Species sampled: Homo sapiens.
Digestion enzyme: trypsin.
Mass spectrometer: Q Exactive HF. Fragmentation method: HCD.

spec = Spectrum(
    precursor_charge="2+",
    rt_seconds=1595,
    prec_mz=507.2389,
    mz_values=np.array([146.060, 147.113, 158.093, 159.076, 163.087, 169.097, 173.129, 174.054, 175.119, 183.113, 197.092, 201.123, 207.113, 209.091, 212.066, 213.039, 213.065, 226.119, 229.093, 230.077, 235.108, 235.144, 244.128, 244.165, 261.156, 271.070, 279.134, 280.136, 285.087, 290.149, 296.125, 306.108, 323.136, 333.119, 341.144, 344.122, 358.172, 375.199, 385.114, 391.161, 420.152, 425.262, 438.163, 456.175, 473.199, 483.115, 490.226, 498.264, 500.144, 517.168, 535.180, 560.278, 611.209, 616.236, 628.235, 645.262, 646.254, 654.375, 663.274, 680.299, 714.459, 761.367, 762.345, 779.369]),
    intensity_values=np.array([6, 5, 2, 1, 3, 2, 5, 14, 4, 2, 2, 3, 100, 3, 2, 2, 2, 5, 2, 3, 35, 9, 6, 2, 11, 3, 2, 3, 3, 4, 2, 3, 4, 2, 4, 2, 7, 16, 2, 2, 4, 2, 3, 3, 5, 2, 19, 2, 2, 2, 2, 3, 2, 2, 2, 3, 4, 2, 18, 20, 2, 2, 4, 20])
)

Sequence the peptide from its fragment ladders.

The 2+ precursor at m/z 507.2389 corresponds to a neutral mass of 1012.463 Da.

y-ion series, C-terminus onward, starting at 19.018 (water plus a proton):
y1 147.113: +128.095 = K
y2 261.156: +114.043 = N
y3 375.199: +114.043 = N
y4 490.226: +115.027 = D
y5 680.299: +190.073 = W(+3.99)
y6 779.369: +99.070 = V
Step from the final y ion to the whole peptide (MH+): 234.10 = a mass that would fit A + Y, or F + S, or H + P

Combined: {234.10}VW(+3.99)DNNK. These steps give only the mass of each gap.

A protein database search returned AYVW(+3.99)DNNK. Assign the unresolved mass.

AY accounts for the 234.10 gap (calc. 234.100).
Total: 1012.461 Da calculated, 1012.463 Da from the precursor.

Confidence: 0.90
Matched peaks: 147.113 y(1), 261.156 y(2), 375.199 y(3), 490.226 y(4), 680.299 y(5), 779.369 y(6), 235.108 b(2), 244.128 y(2)-NH3, 358.172 y(3)-NH3, 473.199 y(4)-NH3, 663.274 y(5)-NH3, 762.345 y(6)-NH3, 207.113 a(2), 229.093 int(NN), 230.077 int(DN), 290.149 int(VW(+3.99)), 306.108 int(W(+3.99)D), 344.122 int(DNN), 420.152 int(W(+3.99)DN)